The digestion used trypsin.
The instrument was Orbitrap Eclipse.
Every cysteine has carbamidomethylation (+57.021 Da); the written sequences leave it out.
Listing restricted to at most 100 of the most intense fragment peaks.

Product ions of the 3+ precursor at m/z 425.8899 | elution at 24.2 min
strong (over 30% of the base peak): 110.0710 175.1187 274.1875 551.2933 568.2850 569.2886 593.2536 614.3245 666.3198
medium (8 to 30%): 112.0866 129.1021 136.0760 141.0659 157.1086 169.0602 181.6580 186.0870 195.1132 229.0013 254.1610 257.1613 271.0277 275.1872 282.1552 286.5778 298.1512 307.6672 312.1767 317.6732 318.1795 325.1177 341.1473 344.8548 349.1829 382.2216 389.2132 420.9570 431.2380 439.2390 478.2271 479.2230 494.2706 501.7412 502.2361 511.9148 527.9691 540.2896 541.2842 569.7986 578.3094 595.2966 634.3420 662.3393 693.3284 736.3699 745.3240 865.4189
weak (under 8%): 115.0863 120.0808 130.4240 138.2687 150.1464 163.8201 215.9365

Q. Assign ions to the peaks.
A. 175.1187 is y1; 274.1875 is y2; 389.2132 is y3; 195.1132 is y3++; 614.3245 is y5; 307.6672 is y5++; 569.7986 is y10++; 662.3393 is b6; 501.7412 is b9++; 157.1086 is y1-H2O; 257.1613 is y2-NH3; 634.3420 is a6; 341.1473 is int PQD; 110.0710 is immonium H; 112.0866 is immonium R-NH3

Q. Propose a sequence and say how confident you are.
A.
1) HERPAAPQDVR, almost certain, 99%
Further peaks fit a co-eluting peptide: RPQGELDESSR, 3+, precursor 425.21. Ions: 254.1610 is b2; 349.1829 is y3; 382.2216 is b3; 439.2390 is b4; 478.2271 is y4; 568.2850 is b5; 593.2536 is y5